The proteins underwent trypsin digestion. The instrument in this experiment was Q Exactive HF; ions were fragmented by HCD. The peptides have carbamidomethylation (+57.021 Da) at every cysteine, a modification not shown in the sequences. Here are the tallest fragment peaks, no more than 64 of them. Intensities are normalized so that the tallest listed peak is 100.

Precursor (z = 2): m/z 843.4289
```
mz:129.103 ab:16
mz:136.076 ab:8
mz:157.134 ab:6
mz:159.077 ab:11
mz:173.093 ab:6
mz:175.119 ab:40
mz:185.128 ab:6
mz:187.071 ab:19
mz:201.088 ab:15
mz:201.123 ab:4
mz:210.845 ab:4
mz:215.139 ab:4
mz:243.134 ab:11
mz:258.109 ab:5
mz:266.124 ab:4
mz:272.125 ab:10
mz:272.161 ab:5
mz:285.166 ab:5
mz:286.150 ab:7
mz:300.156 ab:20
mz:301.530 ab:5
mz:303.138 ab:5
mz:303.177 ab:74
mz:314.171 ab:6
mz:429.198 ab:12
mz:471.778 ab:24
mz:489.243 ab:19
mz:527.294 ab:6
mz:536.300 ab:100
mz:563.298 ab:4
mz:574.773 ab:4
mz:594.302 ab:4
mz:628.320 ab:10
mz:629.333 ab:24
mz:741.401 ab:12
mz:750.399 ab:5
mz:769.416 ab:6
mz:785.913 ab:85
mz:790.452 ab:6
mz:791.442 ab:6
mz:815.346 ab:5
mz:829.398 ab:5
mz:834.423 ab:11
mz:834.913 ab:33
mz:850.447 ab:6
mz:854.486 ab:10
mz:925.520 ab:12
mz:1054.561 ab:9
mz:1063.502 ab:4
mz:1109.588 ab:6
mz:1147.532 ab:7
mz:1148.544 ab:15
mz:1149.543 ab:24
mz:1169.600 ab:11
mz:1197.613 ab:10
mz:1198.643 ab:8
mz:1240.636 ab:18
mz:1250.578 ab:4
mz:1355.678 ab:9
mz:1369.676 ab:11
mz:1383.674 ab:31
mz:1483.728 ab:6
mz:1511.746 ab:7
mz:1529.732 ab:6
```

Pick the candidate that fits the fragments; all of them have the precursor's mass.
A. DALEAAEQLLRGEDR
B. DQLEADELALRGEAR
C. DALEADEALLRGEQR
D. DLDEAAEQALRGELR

C.

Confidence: 0.99
Assigned peaks: internal AL-28 = 157.13, a2 = 159.08, internal EA-28 = 173.09, y1 = 175.12, internal AL = 185.13, b2 = 187.07, internal EA = 201.09, internal LE-28 = 215.14, internal LE = 243.13, internal EQ = 258.11, a3 = 272.16, y2-18 = 285.17, y2-17 = 286.15, b3 = 300.16, y2 = 303.18, internal ALE = 314.17, b4 = 429.20, y8(2+) = 471.78, y4 = 489.24, y9-18(2+) = 527.29, y9(2+) = 536.30, y5-17 = 628.32, y11(2+) = 629.33, y6-17 = 741.40, y13(2+) = 750.40, y14(2+) = 785.91, b8 = 815.35, prec-18(2+) = 834.42, prec-17(2+) = 834.91, y7-17 = 854.49, y8-17 = 925.52, y9-17 = 1054.56, y10-17 = 1169.60, b11 = 1197.61, y11-17 = 1240.64, a13 = 1355.68, y12-17 = 1369.68, b13 = 1383.67, b14 = 1511.75